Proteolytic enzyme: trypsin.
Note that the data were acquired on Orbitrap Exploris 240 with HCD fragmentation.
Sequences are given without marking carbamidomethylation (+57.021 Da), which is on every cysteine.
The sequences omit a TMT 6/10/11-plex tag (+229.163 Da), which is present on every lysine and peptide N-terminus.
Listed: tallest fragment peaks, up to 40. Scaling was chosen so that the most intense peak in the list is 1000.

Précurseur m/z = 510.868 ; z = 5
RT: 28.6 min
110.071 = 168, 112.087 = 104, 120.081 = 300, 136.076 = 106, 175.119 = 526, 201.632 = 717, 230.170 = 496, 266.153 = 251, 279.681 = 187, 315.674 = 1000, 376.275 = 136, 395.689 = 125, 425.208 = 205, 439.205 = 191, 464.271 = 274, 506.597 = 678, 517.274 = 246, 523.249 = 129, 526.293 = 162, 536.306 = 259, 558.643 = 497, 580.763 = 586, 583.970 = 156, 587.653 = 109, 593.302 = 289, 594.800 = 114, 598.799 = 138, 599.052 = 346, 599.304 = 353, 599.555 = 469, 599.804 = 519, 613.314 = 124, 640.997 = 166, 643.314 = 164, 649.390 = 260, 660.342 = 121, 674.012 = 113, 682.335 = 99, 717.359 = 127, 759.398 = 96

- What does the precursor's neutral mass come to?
  Multiplying (m/z − 1.00728) by 5 gives a neutral mass of 2549.304 Da.

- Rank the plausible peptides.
  REDCSPADKPYIEEARR [0.99]

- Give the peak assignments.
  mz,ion
315.674,b3²⁺
201.632,y3²⁺
506.597,b9³⁺
580.763,b8²⁺
175.119,y1
558.643,y12³⁺
230.170,tag ion
593.302,b11³⁺
464.271,y9³⁺
266.153,y4²⁺
517.274,y8²⁺
439.205,b5²⁺
640.997,y14³⁺
643.314,y5-NH3
526.293,y11³⁺
523.249,b7²⁺
395.689,b4²⁺
613.314,b3-NH3
660.342,y5
674.012,b13³⁺
587.653,y13³⁺
136.076,imm Y
112.087,imm R-NH3
759.398,b9²⁺

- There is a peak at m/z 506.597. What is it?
  That's b9³⁺ at m/z 506.597, in other words the first 9 residues (REDCSPADK), charge 3+.

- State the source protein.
  Carboxymethylenebutenolidase homolog (Cmbl, Q8R1G2), residues 219 to 235.

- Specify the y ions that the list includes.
  y1, y3, y4, y5, y8, y9, y11, y12, y13 and y14.

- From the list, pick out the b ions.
  b3, b4, b5, b7, b8, b9, b11 and b13.